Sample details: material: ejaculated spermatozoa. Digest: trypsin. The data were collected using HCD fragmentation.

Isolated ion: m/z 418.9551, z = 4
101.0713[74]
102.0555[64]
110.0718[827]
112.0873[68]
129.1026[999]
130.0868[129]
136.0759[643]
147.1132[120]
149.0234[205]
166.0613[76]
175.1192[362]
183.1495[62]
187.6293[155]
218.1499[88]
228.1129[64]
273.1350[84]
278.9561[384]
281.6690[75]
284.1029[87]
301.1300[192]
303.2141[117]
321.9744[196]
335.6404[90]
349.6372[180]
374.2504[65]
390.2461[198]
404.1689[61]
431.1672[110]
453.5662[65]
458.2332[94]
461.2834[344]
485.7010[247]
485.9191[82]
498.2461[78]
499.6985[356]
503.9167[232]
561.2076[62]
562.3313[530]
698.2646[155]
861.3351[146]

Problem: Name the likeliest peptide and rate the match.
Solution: {"YHC[Carbamidomethyl]REDHITASKR": "confident"}

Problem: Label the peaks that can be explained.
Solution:
102.0555 immonium E
110.0718 immonium H
112.0873 immonium R-NH3
136.0759 immonium Y
175.1192 y1
273.1350 a2
281.6690 y5++
301.1300 b2
303.2141 y2
390.2461 y3
431.1672 b6++
458.2332 y11+++
461.2834 y4
499.6985 b7++
503.9167 y12+++
561.2076 int. C[Carbamidomethyl]RED
562.3313 y5
861.3351 b6